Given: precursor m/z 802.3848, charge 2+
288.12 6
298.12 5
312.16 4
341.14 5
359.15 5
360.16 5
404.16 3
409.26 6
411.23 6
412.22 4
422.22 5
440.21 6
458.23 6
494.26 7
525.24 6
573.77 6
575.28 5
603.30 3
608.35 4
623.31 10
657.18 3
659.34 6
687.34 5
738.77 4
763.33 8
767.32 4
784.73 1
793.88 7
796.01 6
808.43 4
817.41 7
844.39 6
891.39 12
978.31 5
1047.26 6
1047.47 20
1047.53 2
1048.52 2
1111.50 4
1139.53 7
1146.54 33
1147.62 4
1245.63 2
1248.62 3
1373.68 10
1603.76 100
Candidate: TEGAVVGVQC[+57.0215]HYQR
Chance of being right: 99%
Elemental formula: C67H106N22O22S; Error: -1.4 ppm; Share of listed intensity explained: 64%; Order not shown by the fragments: T1-E2, G7-V8, H11-R14
Annotation:
b3 288.12
b4-H2O 341.14
b4 359.15
b5-H2O 440.21
b5 458.23
y9++ 573.77
y4 603.30
y10++ 623.31
y12++ 687.34
y5 763.33
precursor-NH3++ 793.88
y6 891.39
y8 1047.47
y9 1146.54
y10 1245.63
y12 1373.68
precursor 1603.76

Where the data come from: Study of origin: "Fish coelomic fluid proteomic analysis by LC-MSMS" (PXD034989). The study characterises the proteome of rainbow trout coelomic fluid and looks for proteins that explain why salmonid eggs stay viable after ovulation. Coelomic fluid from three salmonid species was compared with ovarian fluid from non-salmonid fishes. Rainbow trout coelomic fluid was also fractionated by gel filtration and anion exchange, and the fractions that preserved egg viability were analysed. The proteins underwent trypsin digestion. The experiment used timsTOF Pro as its mass spectrometer.